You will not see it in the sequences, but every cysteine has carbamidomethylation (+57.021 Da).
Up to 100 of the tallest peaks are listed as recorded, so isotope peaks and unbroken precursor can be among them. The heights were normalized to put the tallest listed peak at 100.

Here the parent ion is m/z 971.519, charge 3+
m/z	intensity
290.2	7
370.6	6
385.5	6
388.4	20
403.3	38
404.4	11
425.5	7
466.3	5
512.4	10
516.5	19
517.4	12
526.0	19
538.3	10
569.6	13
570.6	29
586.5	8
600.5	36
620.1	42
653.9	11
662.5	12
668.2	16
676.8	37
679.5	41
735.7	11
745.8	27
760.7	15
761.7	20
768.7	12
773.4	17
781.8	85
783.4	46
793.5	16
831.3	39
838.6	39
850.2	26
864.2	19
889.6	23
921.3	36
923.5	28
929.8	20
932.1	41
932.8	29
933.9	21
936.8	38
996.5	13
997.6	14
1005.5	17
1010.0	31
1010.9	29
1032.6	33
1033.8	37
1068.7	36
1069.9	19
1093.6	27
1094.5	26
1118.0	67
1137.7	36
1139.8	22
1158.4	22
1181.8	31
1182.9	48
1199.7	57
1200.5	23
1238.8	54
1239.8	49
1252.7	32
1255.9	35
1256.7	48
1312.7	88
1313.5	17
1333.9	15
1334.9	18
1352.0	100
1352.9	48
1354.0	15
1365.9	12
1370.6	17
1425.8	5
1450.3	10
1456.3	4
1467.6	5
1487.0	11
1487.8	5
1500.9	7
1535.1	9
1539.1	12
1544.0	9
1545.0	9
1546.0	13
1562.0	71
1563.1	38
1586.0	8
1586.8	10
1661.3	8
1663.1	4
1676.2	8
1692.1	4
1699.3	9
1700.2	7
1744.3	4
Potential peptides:
1) QILGQLDGGSVAVLPVIDST(+27.99)NQYLLDR | 55%
2) QILGQLDGGSVAVLPVIDS(+27.99)TNQYLLDR | 35%
These differ only in where the modification sits.
Protein's organism: Escherichia coli
Fragment assignments, taking the likeliest candidate: 290.2 (y2), 403.3 (y3), 516.5 (y4), 679.5 (y5), 526.0 (y8^2), 1137.7 (y9), 569.6 (y9^2), 1252.7 (y10), 1365.9 (y11), 1562.0 (y13), 781.8 (y13^2), 1068.7 (b11), 1139.8 (b12), 570.6 (b12^2), 1238.8 (b13), 620.1 (b13^2), 1352.0 (b14), 676.8 (b14^2), 1661.3 (b17), 831.3 (b17^2), 932.1 (b19^2), 996.5 (b20^2), 1118.0 (b22^2), 1255.9 (b24^2), 385.5 (y3-H2O), 662.5 (y5-NH3), 1334.9 (b14-NH3), 512.4 (a5), 404.4 (y3 13C), 1069.9 (b11 13C), 1239.8 (b13 13C), 1352.9 (b14 13C), 1563.1 (y13 13C)

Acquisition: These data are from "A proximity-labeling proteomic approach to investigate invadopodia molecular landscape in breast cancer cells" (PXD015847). Source species: Homo sapiens. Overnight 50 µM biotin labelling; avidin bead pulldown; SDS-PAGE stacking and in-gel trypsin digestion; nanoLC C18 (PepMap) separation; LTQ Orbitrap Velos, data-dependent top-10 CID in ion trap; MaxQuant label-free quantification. The sample: strain: MDA-MB-231; material: cells; extract: avidin pulldown of biotinylated proteins. Cleaved with trypsin. Analysis was carried out on LTQ Orbitrap Velos. Expect fragment mass errors of up to 0.5 m/z.